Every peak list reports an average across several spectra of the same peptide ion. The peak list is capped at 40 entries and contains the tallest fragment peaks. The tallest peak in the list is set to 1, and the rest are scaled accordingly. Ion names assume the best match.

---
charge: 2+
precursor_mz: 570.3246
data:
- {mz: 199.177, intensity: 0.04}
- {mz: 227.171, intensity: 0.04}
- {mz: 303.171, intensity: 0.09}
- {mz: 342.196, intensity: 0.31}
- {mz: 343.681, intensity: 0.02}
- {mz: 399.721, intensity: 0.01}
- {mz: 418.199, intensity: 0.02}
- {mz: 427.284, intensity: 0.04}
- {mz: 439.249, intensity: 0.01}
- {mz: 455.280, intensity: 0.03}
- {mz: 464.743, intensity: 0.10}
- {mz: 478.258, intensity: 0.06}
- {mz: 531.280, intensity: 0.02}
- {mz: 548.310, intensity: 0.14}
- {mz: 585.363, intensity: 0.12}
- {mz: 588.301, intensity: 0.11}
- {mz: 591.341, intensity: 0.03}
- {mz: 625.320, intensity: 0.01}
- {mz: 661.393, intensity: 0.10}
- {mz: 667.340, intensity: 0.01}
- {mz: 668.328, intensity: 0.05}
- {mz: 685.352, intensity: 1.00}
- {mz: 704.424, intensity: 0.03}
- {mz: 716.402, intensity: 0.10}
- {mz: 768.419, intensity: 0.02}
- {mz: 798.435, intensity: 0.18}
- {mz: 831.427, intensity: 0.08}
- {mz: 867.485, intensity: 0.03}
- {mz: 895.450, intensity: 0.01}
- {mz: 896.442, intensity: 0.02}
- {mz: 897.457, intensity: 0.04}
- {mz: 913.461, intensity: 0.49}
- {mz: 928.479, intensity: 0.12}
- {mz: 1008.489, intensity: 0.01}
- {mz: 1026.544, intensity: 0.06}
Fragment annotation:
  199.177 a2
  227.171 b2
  303.171 y2
  342.196 b3
  399.721 y7^2
  418.199 y3
  427.284 a4
  439.249 internal IDLP
  455.280 b4
  531.280 y4
  588.301 y5
  591.341 b6-H2O
  667.340 y6-H2O
  668.328 y6-NH3
  685.352 y6
  704.424 b7-H2O
  798.435 y7
  895.450 y8-H2O
  896.442 y8-NH3
  913.461 y8
  1026.544 y9
Possible peptides:
1. LIDLPGIDQR: 99%
Backbone bonds with an ion: 8 of 9

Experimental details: The analysed material came from Zea mays. The data were collected using CID fragmentation.